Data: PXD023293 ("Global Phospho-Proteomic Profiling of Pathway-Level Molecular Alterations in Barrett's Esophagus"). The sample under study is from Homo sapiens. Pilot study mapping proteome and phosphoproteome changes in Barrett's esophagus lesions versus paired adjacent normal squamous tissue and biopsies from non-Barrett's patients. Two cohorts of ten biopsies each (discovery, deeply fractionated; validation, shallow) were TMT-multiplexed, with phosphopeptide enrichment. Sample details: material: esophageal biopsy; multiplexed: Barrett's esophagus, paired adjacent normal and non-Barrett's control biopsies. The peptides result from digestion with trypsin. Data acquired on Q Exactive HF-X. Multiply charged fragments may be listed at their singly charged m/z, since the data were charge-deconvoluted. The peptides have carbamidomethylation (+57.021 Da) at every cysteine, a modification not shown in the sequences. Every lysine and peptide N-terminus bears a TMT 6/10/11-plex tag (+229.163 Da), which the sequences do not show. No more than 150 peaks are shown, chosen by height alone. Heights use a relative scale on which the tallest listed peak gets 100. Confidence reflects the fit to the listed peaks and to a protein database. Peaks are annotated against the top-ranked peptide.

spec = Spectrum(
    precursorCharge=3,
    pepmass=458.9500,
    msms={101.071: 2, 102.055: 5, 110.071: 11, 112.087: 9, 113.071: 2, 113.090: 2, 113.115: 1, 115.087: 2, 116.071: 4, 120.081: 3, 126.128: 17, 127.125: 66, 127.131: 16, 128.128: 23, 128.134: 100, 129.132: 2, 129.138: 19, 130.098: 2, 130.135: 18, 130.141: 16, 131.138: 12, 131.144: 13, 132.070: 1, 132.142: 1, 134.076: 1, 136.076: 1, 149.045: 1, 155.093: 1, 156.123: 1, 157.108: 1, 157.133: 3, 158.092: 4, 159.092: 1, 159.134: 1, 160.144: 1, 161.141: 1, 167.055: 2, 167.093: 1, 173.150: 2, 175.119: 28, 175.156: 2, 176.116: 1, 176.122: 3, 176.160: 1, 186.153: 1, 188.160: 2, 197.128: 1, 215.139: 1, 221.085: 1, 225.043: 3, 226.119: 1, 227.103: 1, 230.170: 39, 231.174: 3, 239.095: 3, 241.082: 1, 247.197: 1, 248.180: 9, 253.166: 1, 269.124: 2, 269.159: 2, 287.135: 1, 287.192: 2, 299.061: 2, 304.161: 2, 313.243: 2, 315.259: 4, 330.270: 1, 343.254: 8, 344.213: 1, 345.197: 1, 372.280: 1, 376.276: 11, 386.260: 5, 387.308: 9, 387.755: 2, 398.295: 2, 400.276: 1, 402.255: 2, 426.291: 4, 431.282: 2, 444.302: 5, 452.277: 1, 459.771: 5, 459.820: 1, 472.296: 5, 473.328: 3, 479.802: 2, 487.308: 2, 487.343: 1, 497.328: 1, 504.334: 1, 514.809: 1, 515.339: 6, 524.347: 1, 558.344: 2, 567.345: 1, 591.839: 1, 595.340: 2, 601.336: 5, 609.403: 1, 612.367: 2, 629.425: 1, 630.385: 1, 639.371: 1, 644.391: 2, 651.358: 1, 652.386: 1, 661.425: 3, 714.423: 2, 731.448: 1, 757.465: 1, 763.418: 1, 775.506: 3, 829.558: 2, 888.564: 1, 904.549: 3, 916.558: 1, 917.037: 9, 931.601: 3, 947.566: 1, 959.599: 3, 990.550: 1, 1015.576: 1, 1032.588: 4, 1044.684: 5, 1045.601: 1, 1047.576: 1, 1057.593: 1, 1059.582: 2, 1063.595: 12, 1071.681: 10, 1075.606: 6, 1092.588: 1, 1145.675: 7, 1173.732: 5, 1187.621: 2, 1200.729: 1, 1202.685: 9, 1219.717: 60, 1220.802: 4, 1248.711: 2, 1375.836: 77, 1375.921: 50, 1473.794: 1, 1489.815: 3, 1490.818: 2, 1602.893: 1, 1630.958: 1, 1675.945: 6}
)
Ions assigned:
102.055  immonium E
112.087  immonium R-NH3
113.090  immonium R-NH3 M+1
126.128  reporter ion
127.125  reporter ion
127.131  reporter ion
128.128  reporter ion
128.134  reporter ion
129.132  reporter ion
129.138  reporter ion
130.135  reporter ion
130.141  reporter ion
131.138  reporter ion
131.144  reporter ion
132.142  reporter ion M+1
157.108  y1-H2O
158.092  y1-NH3
175.119  y1
176.122  y1 M+1
230.170  cleaved tag
231.174  cleaved tag M+1
287.135  y2-NH3
304.161  y2
315.259  a1
343.254  b1
387.755  y4++
444.302  a2
452.277  y5++
472.296  b2
601.336  b3
644.391  y3-NH3
661.425  y3
714.423  b4
1032.588  y6
1071.681  b5
1200.729  b6
Putative peptide: LEEIKER
Est. probability: 85%
Could also be: LEELKER 10%
Formula: C55[13C]8H109N13[15N]2O18; Calculated mass: 1373.8284 Da; Mass error: -0.2 ppm; Bonds covered: 6 of 6; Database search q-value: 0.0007